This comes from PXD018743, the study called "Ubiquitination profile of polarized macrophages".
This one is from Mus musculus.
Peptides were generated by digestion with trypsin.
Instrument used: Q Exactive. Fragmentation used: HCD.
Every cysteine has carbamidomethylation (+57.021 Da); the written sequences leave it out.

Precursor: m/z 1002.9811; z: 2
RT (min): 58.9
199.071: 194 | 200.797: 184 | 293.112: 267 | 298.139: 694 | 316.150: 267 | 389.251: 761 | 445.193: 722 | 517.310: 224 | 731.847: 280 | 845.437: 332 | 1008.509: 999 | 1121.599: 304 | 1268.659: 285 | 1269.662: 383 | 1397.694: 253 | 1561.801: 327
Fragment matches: 389.25 y2 +K(+114.04)K | 517.31 y3 +Q | 845.44 y6 +EQA | 1008.51 y7 +Y | 1121.60 y8 +I | 1268.66 y9 +F | 1397.69 y10 +E | 316.15 b3 +DTV | 445.19 b4 +E | 199.07 b2-H2O | 298.14 b3-H2O | 293.11 EY internal | 1269.66 y9+i
Proposed peptide: DTVEYEFIYEQAQK(+114.04)K
Match confidence: strong
Mods: a diglycine remnant of ubiquitin on K14 | Calculated mass: 2003.9476 Da | Error: +0.0 ppm | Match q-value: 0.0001 | Protein match: E3 ubiquitin-protein ligase RNF213 (Rnf213, E9Q555) | Location: 430-444 | Order not shown by the fragments: D1-V3, E10-A12, K14-K15